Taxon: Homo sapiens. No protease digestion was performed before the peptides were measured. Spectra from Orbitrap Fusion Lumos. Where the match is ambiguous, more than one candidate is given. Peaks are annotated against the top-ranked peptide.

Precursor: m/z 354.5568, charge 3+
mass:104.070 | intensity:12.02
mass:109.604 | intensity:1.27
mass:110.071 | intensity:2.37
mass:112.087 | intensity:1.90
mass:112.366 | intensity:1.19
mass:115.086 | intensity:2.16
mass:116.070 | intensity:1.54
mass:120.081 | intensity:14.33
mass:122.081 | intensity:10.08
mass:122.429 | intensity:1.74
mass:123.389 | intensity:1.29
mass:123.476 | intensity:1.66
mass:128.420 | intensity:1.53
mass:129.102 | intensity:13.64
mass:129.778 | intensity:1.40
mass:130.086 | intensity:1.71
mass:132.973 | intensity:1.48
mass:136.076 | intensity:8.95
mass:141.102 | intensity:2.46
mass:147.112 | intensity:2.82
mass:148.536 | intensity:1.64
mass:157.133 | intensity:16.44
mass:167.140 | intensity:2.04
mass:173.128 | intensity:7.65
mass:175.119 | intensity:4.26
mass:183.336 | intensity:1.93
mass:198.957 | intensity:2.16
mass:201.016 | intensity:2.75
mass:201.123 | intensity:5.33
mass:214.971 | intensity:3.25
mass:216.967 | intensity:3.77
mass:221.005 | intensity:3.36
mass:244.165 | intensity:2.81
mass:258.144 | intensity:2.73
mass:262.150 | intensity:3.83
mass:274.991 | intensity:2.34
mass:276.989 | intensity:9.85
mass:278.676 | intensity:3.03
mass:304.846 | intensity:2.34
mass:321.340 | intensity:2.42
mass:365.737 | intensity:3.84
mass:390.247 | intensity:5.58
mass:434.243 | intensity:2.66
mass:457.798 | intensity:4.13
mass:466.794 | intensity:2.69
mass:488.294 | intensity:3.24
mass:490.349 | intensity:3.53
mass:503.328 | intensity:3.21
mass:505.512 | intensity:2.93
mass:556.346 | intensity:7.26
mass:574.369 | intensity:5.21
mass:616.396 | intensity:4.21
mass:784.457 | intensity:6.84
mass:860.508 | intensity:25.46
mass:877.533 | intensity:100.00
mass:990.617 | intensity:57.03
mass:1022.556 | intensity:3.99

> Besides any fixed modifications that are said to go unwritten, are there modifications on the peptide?
No.

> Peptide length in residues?
Length: 9 residues.

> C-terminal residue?
It is arginine (R).

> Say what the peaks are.
175.12: y1
262.15: y2
390.25: y3
503.33: y4
574.37: y5
365.74: y6(2+)
877.53: y7
990.62: y8
488.29: b4
860.51: y7-NH3
157.13: a2
112.09: imm R-NH3
120.08: imm F

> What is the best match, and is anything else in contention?
ALFRALKSR
Estimated probability: 0.99